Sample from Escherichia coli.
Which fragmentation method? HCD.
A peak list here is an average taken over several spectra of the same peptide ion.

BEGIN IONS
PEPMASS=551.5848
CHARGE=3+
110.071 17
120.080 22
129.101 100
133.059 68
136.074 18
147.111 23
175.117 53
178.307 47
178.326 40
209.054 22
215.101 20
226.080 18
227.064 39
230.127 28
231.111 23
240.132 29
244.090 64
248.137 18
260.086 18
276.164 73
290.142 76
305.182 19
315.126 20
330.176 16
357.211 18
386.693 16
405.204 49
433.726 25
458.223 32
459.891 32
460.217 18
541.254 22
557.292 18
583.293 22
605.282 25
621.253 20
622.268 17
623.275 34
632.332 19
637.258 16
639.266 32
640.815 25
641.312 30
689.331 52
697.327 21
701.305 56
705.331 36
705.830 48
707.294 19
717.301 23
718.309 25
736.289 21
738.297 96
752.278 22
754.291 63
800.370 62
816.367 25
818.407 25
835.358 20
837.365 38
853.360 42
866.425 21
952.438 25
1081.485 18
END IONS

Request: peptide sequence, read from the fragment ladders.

Precursor at m/z 551.5848 and 3+, hence neutral mass 1651.733 Da.

y series, read from the C-terminus, starting from water plus a proton (19.018):
y1 175.117: +156.099 = R
y2 276.164: +101.047 = T
y3 405.204: +129.040 = E
y ion 639.266: +234.062 = a gap that could be C + M, or M(+15.99) + S
y ion 754.291: +115.025 = D
y ion 853.360: +99.069 = V
From the final y ion to the whole peptide (MH+): 799.38 = an open gap

The b series goes from the N-terminus, and its starting value is a proton (1.007):
b2 244.090: +243.083 = a gap that could be D + Q, or E + N, or G + W
b3 315.126: +71.036 = A
b ion 701.305: +386.179 = an open gap
b ion 800.370: +99.065 = V

From these steps alone: [243.083]A[386.179]VVD[234.062]ETR.

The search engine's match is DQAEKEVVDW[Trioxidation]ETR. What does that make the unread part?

243.083 Da is DQ, whose residues add up to 243.086.
386.179 Da is EKE, whose residues add up to 386.180.
234.062 Da is W[Trioxidation], whose residues add up to 234.064.
Peptide mass: 1651.733 Da (calculated).

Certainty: confident, 99%
Fragment ions:
- 175.117: y1
- 226.080: b2-18
- 227.064: b2-17
- 244.090: b2
- 276.164: y2
- 315.126: b3
- 357.211: internal-KEV
- 405.204: y3
- 458.223: internal-AEKE
- 605.282: y9(2+)
- 621.253: y4-18
- 639.266: y4
- 701.305: b6
- 705.331: y11(2+)
- 705.830: y11(2+) iso1
- 736.289: y5-18
- 754.291: y5
- 800.370: b7
- 835.358: y6-18
- 853.360: y6